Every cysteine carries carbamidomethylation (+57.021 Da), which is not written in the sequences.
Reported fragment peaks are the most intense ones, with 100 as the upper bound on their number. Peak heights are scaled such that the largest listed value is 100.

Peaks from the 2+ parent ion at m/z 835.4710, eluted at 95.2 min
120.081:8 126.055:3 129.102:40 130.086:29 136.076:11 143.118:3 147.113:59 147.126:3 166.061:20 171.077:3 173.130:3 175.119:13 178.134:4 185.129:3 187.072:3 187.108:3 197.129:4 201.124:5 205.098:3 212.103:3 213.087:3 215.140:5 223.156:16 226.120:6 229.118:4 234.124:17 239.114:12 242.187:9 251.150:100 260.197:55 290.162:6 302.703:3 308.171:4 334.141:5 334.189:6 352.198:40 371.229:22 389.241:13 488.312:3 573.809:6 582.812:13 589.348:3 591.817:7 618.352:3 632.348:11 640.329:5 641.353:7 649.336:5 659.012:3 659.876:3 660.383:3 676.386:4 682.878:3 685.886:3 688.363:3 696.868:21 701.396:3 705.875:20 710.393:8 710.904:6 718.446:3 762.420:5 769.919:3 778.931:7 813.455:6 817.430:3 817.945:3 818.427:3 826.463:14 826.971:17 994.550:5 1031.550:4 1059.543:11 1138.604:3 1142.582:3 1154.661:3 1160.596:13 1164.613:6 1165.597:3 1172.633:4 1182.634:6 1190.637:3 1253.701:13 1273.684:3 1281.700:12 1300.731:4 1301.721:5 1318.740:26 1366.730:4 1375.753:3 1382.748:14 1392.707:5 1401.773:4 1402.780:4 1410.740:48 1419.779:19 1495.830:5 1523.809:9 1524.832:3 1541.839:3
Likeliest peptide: LHTPLRFESTVELK
Assignment confidence: very strong, 99%
Modified residues: none
Molecular formula: C76H124N20O22
Error: +4.5 ppm
Backbone bonds with an ion: 10 of 13
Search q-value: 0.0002
Precursor neutral mass: 1668.927 Da
Residues the ladder does not order: P4-R6, F7-E8
What each peak is: 147.11 (y1); 260.20 (y2); 389.24 (y3); 488.31 (y4); 589.35 (y5); 676.39 (y6); 1318.74 (y11); 659.88 (y11²⁺); 1419.78 (y12); 710.39 (y12²⁺); 778.93 (y13²⁺); 251.15 (b2); 352.20 (b3); 718.45 (b6); 994.55 (b8); 1182.63 (b10); 591.82 (b10²⁺); 1281.70 (b11); 641.35 (b11²⁺); 1410.74 (b12); 705.88 (b12²⁺); 1523.81 (b13); 762.42 (b13²⁺); 129.10 (y1-H2O); 130.09 (y1-NH3); 242.19 (y2-H2O); 371.23 (y3-H2O); 1300.73 (y11-H2O); 1301.72 (y11-NH3); 1401.77 (y12-H2O); 1402.78 (y12-NH3); 769.92 (y13-H2O²⁺); 334.19 (b3-H2O); 1164.61 (b10-H2O); 1165.60 (b10-NH3); 582.81 (b10-H2O²⁺); 632.35 (b11-H2O²⁺); 1392.71 (b12-H2O); 696.87 (b12-H2O²⁺); 223.16 (a2); 1253.70 (a11); 1382.75 (a12); 1495.83 (a13); 826.46 (precursor-H2O²⁺); 173.13 (int(TV-CO)); 201.12 (int(TV)); 229.12 (int(VE)); 239.11 (int(HT)); 120.08 (imm. F); 660.38 (y11²⁺ iso1); 826.97 (precursor-H2O²⁺ iso1)

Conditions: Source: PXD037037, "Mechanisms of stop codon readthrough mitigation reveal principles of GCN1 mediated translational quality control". Species in the dataset: Caenorhabditis elegans and Homo sapiens. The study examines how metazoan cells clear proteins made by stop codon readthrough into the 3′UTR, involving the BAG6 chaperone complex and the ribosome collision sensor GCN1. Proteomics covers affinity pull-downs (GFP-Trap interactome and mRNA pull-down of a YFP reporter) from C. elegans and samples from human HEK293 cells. Enzyme: trypsin. The mass spectrometer used was Q Exactive HF, with HCD as the fragmentation method.